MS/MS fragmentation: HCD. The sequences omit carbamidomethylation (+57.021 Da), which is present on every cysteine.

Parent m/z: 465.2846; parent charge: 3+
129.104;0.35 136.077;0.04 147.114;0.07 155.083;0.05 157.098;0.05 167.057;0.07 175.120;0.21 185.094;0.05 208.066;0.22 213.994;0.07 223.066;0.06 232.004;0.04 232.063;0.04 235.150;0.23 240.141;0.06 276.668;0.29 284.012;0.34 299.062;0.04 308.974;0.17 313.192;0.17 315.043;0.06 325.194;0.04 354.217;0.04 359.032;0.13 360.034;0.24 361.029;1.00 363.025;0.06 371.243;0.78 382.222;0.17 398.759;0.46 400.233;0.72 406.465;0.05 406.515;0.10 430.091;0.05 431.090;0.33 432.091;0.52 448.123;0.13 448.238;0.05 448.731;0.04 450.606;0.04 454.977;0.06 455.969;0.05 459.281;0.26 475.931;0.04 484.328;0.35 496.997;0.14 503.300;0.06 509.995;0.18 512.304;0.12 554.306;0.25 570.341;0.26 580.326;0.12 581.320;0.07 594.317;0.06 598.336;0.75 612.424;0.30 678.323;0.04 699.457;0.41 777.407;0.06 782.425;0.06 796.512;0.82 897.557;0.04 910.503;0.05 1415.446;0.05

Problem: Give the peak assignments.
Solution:
175.120 → y(1) +R
371.243 → y(3) +PV
484.328 → y(4) +I
612.424 → y(5) +K
699.457 → y(6) +S
796.512 → y(7) +P
398.759 → y(7) 2+
897.557 → y(8) +T
400.233 → b(4)
598.336 → b(6) +PT
782.425 → b(8) +PS
512.304 → b(10) 2+ +KI
354.217 → y(3)-NH3
382.222 → b(4)-H2O
240.141 → b(5)-H2O 2+
580.326 → b(6)-H2O
503.300 → b(10)-H2O 2+
570.341 → a(6)
459.281 → parent-H2O 3+
129.104 → GV-CO internal
157.098 → GV internal
185.094 → SP internal
313.192 → PSK internal

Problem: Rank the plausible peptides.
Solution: RGVSPTPSKIPVR [99%]

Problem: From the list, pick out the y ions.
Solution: y1, y3, y4, y5, y6, y7 and y8.

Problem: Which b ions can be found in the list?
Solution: b4, b6, b8 and b10.

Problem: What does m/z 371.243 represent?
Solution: The peak at m/z 371.243 is y(3): the last 3 residues (PVR), charge 1+.